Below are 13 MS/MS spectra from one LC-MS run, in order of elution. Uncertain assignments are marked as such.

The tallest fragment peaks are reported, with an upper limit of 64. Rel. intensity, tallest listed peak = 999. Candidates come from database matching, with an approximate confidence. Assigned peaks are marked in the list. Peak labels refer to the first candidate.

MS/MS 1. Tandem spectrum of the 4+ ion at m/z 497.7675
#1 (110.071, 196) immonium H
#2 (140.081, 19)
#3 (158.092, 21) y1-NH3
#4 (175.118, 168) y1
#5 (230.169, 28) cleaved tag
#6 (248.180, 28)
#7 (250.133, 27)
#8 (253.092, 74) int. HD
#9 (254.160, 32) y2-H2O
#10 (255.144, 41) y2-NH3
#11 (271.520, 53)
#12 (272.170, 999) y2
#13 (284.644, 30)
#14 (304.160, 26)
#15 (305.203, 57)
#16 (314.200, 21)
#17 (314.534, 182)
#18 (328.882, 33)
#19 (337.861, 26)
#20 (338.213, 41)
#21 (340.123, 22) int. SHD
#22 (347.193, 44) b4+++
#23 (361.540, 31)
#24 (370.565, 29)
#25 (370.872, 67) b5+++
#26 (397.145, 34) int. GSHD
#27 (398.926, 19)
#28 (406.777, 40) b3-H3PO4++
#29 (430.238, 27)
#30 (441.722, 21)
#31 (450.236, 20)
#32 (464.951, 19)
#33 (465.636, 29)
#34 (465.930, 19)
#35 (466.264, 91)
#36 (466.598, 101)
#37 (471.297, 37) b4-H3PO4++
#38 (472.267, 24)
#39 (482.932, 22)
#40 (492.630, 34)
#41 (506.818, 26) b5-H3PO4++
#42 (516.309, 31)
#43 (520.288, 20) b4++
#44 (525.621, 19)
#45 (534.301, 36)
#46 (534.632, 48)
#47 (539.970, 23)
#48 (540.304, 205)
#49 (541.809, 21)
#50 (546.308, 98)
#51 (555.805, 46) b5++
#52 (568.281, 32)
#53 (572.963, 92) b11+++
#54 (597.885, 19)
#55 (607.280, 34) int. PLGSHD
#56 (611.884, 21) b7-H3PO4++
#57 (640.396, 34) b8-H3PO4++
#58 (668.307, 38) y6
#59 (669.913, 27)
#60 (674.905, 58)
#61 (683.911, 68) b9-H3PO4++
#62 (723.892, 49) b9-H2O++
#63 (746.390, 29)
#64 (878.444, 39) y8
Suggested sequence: (tmt)-RK(tmt)S(ph)EAPLGSHDPR [99%]
Mods: a TMT 6/10/11-plex tag on the N-terminus, a TMT 6/10/11-plex tag on K2 and phosphorylation on S3
Theoretical neutral mass: 1987.0406 Da
Precursor mass error: +0.1 ppm
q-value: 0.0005
Observed mass: 1987.041 Da

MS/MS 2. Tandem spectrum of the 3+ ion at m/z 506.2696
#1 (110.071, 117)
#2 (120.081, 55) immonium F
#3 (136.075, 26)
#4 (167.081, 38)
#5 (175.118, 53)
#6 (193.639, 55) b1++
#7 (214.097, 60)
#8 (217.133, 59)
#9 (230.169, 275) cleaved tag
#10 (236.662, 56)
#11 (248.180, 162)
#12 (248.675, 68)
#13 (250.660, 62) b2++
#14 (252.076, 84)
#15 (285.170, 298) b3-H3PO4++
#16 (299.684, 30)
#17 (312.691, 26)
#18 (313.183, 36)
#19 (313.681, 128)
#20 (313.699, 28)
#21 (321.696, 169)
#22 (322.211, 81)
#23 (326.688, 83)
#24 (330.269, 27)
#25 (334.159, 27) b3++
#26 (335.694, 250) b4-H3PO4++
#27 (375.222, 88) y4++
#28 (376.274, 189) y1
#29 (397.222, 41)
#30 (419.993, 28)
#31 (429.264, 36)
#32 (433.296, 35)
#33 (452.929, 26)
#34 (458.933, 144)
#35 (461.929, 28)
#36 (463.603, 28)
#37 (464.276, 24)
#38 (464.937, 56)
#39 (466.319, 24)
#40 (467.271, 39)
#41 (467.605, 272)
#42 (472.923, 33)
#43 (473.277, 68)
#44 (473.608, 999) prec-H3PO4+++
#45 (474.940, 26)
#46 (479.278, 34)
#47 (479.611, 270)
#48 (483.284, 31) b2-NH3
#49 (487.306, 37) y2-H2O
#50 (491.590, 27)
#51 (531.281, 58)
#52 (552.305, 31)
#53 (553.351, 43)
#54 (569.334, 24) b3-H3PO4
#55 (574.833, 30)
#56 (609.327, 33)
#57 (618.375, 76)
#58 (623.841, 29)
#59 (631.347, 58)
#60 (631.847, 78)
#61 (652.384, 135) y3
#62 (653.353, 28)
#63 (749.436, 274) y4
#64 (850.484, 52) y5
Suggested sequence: (tmt)-RNS(ph)TPFEK(tmt) [98%]
Mods: a TMT 6/10/11-plex tag on the N-terminus, phosphorylation on S3 and a TMT 6/10/11-plex tag on K8
Theoretical neutral mass: 1515.7852 Da
Precursor mass error: +1.1 ppm
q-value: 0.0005
Observed mass: 1515.787 Da

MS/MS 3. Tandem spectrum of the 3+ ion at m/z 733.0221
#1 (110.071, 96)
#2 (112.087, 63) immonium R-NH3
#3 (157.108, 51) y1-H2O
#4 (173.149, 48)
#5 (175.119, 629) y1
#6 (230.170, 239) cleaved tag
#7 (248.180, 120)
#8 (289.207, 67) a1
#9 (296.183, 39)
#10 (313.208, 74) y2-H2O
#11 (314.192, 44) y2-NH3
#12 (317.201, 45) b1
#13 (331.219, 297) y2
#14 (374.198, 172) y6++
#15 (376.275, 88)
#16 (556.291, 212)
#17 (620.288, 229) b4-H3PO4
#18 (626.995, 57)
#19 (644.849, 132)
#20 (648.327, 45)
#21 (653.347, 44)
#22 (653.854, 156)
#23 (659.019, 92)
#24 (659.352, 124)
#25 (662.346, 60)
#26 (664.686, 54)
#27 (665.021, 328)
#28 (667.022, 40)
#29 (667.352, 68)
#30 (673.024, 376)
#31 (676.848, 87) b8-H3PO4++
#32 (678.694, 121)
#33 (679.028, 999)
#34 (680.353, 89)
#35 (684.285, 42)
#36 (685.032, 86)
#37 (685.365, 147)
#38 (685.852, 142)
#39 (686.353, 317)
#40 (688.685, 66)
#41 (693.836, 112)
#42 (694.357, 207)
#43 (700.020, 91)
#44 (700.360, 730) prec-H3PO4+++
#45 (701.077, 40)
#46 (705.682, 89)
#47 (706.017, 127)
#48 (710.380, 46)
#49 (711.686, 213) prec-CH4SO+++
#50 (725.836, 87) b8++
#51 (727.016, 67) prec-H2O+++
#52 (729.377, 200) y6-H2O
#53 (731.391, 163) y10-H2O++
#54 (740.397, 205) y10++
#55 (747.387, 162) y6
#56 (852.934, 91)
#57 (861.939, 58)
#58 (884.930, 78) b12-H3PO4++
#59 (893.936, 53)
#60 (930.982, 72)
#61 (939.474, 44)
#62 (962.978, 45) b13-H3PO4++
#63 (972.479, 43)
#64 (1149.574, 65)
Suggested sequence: (tmt)-SM(ox)SS(ph)PK(tmt)YDFPGDRR [75%]; (tmt)-SM(ox)S(ph)SPK(tmt)YDFPGDRR [10%]; something else [15%]
Observed mass: 2196.044 Da

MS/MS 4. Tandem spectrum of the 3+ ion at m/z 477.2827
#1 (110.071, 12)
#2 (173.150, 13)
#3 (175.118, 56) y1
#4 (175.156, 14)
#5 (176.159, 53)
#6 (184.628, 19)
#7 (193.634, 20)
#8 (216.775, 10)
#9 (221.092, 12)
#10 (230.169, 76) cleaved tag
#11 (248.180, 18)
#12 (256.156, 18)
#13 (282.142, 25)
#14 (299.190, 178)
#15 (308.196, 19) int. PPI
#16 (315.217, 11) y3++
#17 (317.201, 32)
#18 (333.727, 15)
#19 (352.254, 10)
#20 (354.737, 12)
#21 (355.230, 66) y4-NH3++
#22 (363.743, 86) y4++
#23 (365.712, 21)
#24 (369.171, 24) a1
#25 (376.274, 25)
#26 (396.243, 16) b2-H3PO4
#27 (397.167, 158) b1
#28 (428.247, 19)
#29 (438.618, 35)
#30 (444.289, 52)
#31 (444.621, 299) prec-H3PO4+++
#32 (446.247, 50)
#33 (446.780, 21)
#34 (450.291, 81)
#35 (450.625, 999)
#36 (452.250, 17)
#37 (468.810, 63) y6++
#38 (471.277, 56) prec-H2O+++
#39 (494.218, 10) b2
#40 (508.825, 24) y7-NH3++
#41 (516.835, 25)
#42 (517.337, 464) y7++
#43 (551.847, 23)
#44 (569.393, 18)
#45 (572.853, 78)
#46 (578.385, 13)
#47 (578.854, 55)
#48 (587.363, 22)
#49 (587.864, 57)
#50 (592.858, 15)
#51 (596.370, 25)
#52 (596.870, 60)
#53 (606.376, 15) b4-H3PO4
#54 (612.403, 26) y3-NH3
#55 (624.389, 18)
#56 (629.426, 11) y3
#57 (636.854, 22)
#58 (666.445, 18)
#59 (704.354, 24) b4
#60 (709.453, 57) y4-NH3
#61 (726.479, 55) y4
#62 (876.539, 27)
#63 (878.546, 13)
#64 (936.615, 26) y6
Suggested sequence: (tmt)-S(ph)PPIPPK(tmt)R [99%]
Mods: a TMT 6/10/11-plex tag on the N-terminus, phosphorylation on S1 and a TMT 6/10/11-plex tag on K7
Theoretical neutral mass: 1428.8260 Da
Precursor mass error: +0.2 ppm
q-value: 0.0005
Observed mass: 1428.826 Da

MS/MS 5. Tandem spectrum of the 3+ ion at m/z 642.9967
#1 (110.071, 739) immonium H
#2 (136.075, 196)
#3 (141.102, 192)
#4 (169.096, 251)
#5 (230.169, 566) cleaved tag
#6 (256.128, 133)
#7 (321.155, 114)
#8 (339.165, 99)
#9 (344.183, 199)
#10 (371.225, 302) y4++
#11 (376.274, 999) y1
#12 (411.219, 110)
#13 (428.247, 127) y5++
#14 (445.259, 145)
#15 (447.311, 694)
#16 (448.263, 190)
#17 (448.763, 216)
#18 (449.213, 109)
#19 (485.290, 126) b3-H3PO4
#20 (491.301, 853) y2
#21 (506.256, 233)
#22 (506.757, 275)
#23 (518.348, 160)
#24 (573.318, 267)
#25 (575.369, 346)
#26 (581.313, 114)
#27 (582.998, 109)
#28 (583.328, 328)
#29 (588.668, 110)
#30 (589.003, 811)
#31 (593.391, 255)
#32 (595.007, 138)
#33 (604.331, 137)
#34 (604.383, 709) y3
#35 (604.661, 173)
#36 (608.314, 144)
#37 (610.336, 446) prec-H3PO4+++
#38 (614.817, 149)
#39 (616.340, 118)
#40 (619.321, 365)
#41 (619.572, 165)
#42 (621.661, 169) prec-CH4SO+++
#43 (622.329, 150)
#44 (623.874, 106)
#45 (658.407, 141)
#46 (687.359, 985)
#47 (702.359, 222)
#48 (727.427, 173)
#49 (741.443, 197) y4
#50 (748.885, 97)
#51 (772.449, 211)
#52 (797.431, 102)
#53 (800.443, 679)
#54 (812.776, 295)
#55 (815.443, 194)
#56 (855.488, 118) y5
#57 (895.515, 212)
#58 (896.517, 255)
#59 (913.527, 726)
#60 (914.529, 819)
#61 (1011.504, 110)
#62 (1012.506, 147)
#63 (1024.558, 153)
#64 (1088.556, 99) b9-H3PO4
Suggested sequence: (tmt)-SVS(ph)M(ox)ATGLNHIDK(tmt) [80%]; (tmt)-S(ph)VSM(ox)ATGLNHIDK(tmt) [15%]
Observed mass: 1925.968 Da

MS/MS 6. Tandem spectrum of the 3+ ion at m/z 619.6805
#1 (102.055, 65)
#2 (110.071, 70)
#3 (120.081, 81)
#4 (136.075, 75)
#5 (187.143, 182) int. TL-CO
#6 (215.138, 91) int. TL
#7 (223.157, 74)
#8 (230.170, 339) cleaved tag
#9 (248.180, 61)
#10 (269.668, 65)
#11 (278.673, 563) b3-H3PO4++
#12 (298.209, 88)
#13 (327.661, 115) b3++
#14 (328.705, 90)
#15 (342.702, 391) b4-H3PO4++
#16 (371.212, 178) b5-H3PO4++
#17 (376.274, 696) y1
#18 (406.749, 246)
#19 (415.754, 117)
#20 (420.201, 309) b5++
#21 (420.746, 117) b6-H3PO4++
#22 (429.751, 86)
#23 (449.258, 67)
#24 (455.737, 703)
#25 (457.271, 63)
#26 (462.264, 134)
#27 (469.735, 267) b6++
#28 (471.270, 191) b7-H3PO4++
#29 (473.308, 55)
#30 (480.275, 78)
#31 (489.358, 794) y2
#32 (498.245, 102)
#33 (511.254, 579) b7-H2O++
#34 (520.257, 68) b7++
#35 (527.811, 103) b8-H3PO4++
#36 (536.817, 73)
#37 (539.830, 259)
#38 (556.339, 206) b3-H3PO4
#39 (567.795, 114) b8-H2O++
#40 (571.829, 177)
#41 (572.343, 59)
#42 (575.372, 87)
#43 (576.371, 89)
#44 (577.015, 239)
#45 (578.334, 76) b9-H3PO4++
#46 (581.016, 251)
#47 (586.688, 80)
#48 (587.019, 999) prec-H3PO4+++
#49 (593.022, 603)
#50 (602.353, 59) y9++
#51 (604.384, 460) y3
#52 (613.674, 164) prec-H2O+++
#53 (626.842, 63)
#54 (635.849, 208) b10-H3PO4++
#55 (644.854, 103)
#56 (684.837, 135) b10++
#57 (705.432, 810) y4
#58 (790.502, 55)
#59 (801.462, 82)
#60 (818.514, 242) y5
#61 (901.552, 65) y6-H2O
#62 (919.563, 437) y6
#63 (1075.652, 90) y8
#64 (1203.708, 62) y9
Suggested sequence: (tmt)-RST(ph)QGVTLTDLK(tmt) [85%]; (tmt)-RS(ph)TQGVTLTDLK(tmt) [15%]
Mods: a TMT 6/10/11-plex tag on the N-terminus, phosphorylation on T3 and a TMT 6/10/11-plex tag on K12
Theoretical neutral mass: 1856.0174 Da
Precursor mass error: +1.2 ppm
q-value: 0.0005
Observed mass: 1856.020 Da

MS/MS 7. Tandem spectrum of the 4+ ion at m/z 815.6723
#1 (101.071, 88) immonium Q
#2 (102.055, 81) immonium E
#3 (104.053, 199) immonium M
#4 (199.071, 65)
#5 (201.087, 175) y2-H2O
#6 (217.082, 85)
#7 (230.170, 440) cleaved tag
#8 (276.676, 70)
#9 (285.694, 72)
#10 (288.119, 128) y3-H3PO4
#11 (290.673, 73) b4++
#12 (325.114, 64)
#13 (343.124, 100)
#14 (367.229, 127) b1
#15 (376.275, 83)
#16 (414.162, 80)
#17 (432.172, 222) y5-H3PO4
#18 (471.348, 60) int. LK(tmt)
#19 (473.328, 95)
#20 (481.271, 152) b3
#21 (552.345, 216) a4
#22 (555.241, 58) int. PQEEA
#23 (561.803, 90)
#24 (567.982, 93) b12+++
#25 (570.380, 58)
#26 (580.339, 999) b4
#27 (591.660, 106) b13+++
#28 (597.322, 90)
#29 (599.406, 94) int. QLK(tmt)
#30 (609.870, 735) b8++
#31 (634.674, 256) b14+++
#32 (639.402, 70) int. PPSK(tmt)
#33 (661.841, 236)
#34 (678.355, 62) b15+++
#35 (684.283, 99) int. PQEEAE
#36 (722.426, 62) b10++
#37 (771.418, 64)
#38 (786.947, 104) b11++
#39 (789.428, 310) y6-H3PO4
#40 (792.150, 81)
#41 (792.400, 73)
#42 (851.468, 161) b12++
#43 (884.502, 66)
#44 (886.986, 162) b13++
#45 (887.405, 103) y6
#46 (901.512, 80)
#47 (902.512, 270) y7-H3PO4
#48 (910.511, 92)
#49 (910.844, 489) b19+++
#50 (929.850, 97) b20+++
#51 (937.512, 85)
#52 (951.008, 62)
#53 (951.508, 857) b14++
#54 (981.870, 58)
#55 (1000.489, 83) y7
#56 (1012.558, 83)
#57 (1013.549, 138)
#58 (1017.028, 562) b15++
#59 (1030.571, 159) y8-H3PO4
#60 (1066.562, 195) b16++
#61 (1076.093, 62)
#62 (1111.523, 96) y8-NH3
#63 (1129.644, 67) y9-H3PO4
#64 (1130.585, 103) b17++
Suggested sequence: (tmt)-HGGVPPSK(tmt)PQEEAEMVQLK(tmt)GSS(ph)EA [80%]; (tmt)-HGGVPPSK(tmt)PQEEAEMVQLK(tmt)GS(ph)SEA [20%]
Observed mass: 3258.660 Da

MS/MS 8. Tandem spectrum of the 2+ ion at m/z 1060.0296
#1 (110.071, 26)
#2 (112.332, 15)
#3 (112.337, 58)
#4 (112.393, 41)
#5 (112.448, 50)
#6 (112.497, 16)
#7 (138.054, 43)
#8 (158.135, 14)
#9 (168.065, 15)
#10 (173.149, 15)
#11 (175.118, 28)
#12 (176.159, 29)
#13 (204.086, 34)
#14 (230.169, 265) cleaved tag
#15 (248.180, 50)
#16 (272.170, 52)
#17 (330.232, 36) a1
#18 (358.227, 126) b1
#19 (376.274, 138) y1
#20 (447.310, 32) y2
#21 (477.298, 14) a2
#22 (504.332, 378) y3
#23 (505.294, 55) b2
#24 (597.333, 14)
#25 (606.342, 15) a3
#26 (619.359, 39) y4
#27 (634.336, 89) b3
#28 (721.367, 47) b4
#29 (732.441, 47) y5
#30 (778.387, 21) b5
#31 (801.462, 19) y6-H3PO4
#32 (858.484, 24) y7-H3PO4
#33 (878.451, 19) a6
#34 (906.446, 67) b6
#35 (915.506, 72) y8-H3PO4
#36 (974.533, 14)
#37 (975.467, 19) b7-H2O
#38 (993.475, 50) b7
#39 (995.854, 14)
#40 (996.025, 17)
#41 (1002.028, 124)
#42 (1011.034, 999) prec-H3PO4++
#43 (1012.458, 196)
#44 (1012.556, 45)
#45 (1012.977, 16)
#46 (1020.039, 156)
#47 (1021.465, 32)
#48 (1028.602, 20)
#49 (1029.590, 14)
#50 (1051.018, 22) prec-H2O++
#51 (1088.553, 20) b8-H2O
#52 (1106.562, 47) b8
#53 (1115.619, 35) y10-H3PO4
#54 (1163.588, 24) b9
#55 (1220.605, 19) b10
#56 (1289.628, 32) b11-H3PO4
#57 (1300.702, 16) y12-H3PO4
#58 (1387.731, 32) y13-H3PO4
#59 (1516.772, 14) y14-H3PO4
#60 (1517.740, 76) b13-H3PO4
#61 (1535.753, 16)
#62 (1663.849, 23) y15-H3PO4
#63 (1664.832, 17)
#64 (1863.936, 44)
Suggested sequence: (tmt)-QFESGQSLGGS(ph)LDGAK(tmt) [99%]
Mods: a TMT 6/10/11-plex tag on the N-terminus, phosphorylation on S11 and a TMT 6/10/11-plex tag on K16
Theoretical neutral mass: 2118.0400 Da
Precursor mass error: +2.2 ppm
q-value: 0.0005
Observed mass: 2118.045 Da

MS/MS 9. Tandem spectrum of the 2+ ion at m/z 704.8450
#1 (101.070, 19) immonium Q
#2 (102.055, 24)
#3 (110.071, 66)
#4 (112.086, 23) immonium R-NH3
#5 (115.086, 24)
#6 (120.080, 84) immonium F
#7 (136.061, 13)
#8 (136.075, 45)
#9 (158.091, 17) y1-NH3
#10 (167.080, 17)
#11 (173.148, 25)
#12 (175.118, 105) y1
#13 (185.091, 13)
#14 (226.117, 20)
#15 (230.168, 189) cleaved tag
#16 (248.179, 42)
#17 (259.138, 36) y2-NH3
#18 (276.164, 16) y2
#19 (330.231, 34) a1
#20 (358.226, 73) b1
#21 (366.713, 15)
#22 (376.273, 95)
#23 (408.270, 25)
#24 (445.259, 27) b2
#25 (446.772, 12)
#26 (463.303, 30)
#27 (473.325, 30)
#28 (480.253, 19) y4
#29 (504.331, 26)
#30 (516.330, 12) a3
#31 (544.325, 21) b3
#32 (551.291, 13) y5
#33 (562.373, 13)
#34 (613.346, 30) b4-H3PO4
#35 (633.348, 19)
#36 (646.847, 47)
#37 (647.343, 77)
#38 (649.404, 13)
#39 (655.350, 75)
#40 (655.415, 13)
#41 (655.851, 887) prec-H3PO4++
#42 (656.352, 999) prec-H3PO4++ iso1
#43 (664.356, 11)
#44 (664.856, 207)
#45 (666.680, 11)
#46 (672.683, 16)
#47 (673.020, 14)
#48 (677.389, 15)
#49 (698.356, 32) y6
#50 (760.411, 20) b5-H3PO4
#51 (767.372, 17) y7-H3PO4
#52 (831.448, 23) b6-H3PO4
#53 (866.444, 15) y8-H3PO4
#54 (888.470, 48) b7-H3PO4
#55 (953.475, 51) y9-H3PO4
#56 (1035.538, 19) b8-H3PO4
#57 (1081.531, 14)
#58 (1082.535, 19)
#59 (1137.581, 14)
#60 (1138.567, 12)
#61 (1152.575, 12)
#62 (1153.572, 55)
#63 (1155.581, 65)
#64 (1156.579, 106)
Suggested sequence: (tmt)-QSVS(ph)FAGFTR [99%]
Mods: a TMT 6/10/11-plex tag on the N-terminus and phosphorylation on S4
Theoretical neutral mass: 1407.6751 Da
Precursor mass error: +0.3 ppm
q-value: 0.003
Observed mass: 1407.675 Da

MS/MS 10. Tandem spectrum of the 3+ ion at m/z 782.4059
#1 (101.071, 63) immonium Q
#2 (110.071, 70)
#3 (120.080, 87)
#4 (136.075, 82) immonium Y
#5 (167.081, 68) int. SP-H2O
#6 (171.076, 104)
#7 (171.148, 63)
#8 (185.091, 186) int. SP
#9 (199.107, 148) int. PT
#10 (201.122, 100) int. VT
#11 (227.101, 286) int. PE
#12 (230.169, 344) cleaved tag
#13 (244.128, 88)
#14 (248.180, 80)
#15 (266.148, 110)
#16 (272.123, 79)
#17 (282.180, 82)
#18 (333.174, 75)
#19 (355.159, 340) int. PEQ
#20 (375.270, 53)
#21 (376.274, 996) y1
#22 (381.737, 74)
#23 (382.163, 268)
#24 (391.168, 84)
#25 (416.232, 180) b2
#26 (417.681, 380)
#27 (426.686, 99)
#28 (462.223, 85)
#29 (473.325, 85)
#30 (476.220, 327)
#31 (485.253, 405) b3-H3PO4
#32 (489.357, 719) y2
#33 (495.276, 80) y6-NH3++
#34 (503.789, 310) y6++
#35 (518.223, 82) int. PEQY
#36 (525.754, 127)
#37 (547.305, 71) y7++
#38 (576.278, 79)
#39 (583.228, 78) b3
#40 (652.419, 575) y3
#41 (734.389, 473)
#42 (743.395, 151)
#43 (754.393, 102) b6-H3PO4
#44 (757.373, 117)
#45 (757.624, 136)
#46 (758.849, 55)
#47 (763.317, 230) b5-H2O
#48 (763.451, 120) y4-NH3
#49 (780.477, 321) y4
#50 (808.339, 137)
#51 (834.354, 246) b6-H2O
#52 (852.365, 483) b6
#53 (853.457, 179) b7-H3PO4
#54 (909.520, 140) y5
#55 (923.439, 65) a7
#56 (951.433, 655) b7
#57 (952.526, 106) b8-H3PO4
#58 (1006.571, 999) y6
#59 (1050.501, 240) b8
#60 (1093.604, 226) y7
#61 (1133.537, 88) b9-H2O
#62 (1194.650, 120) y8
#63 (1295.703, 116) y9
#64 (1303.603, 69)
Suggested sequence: (tmt)-ADS(ph)PTAVVTTSPEQYIK(tmt) [99%]
Mods: a TMT 6/10/11-plex tag on the N-terminus, phosphorylation on S3 and a TMT 6/10/11-plex tag on K17
Theoretical neutral mass: 2344.1969 Da
Precursor mass error: -0.4 ppm
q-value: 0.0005
Observed mass: 2344.196 Da

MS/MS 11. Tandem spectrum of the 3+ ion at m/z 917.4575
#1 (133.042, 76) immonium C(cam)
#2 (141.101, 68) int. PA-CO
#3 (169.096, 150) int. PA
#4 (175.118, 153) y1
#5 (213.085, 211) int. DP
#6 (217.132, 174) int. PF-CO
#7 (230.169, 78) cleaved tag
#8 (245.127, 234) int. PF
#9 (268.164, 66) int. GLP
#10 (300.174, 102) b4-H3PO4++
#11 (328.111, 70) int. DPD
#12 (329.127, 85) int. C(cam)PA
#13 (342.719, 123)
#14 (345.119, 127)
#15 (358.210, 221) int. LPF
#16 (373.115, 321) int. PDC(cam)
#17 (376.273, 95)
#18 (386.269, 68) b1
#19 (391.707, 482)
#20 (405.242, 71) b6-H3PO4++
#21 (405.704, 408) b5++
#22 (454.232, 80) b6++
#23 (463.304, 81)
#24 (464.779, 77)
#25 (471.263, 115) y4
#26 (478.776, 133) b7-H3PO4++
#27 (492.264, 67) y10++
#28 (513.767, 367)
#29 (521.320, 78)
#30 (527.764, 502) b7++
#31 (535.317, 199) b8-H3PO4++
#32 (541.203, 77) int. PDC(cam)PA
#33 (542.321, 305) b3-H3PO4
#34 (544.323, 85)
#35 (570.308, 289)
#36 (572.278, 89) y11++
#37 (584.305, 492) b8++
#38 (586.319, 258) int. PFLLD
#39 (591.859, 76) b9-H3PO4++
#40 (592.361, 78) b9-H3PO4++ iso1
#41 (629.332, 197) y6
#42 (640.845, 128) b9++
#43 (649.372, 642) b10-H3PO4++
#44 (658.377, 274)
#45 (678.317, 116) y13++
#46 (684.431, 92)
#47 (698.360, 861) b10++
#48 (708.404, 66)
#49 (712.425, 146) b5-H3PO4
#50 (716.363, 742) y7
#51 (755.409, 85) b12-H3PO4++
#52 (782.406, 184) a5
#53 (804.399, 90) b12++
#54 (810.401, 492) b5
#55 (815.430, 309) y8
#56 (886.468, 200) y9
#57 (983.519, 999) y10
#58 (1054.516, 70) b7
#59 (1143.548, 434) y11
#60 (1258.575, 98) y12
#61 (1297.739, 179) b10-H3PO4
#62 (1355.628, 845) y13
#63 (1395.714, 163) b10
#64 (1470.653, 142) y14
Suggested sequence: (tmt)-RSS(ph)GLPFLLDPDC(cam)PAVSTGPAQR [55%]; (tmt)-RS(ph)SGLPFLLDPDC(cam)PAVSTGPAQR [40%]
Observed mass: 2749.351 Da

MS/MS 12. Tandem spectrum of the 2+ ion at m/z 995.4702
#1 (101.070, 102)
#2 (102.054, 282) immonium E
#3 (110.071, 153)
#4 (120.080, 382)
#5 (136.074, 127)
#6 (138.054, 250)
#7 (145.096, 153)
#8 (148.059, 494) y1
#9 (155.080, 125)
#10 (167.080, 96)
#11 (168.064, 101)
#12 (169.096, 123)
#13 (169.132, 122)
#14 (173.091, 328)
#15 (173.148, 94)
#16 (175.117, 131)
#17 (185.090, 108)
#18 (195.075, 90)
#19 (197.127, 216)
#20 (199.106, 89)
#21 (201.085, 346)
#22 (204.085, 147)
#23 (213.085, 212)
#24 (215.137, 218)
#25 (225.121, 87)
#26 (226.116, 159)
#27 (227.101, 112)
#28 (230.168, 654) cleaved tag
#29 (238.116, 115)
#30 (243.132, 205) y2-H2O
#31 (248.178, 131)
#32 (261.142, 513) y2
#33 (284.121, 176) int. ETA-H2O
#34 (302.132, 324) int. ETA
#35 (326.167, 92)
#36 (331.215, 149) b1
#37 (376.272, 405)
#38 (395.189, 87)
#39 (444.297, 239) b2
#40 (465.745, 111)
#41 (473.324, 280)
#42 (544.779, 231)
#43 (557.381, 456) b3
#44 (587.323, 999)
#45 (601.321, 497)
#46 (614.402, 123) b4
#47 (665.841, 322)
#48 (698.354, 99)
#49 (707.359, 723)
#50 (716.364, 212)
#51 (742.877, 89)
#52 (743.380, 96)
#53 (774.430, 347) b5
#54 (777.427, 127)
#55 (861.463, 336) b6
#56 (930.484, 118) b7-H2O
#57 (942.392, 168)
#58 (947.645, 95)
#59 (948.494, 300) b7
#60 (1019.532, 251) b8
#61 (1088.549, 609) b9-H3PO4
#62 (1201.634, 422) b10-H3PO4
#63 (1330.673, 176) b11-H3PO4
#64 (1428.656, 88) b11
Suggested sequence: (tmt)-TLLGC(cam)SSAS(ph)IETAELE [99%]
Mods: a TMT 6/10/11-plex tag on the N-terminus, carbamidomethylation on C5 and phosphorylation on S9
Theoretical neutral mass: 1988.9216 Da
Precursor mass error: +2.1 ppm
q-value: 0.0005
Observed mass: 1988.926 Da

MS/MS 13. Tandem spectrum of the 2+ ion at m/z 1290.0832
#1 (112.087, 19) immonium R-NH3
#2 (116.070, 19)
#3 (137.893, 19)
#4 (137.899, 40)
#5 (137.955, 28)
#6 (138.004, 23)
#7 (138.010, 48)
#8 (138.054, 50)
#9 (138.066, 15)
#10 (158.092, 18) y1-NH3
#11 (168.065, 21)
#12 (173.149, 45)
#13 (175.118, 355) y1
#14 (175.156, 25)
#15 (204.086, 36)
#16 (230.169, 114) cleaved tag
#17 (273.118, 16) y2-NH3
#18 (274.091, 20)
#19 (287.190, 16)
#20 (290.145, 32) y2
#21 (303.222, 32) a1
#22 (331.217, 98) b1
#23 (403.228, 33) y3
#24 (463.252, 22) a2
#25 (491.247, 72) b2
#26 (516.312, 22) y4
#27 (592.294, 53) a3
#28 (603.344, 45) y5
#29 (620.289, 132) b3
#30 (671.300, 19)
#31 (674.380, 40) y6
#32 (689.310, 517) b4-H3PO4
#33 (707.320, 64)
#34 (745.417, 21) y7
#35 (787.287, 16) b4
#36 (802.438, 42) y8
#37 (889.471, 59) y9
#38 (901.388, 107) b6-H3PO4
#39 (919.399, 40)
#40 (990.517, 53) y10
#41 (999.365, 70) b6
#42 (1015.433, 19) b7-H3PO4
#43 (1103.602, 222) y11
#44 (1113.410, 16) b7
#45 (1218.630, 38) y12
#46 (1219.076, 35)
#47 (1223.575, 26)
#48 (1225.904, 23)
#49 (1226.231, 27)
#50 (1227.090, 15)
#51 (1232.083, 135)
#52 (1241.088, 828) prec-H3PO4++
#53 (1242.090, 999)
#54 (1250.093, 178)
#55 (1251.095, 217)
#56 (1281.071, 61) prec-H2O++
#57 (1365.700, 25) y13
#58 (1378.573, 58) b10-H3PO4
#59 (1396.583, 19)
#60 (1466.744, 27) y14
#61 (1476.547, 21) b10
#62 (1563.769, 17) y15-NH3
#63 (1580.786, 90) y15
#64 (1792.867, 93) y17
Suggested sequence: (tmt)-TC(cam)ES(ph)PDNTFDLTSGAASLLDR [99%]
Mods: a TMT 6/10/11-plex tag on the N-terminus, carbamidomethylation on C2 and phosphorylation on S4
Theoretical neutral mass: 2578.1461 Da
Precursor mass error: +2.2 ppm
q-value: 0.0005
Observed mass: 2578.152 Da

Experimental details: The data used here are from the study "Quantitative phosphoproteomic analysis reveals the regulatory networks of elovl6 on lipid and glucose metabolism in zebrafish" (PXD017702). The sample material stems from Danio rerio. Sample details: material: liver; extract: IMAC phosphopeptide enrichment; tmt mix: wild type and elovl6 knockout livers. The proteins were cleaved with trypsin. Mass spectrometer Q Exactive Plus, fragmentation HCD.